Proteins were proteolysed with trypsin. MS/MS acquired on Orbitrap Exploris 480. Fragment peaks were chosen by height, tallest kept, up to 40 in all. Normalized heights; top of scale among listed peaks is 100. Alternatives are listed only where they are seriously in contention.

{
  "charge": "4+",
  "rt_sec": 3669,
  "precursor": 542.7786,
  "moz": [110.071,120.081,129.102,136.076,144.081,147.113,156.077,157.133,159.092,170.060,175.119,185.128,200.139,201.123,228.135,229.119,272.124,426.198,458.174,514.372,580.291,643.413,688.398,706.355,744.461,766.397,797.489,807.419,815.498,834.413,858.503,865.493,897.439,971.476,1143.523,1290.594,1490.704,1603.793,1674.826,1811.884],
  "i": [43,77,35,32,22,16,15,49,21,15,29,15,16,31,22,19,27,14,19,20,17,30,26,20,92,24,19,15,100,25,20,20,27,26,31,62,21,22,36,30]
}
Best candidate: ALATHALSIFGDHQDVMSVR
Chance of being right: 0.99
PTMs: none | Explained intensity: 45% | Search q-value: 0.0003 | Neutral mass: 2167.085 Da | Order not fixed by the main ion series: A1-L2, A3-T4, S8-I9, G11-D12, D15-V19
Marked peaks: 110.071 = imm H, 120.081 = imm F, 157.133 = a2+, 175.119 = y1+, 185.128 = b2+, 201.123 = int. LS, 706.355 = y6+, 834.413 = y7+, 897.439 = y16-H2O++, 971.476 = y8+, 1143.523 = y10+, 1290.594 = y11+, 1490.704 = y13+, 1603.793 = y14+, 1674.826 = y15+, 1811.884 = y16+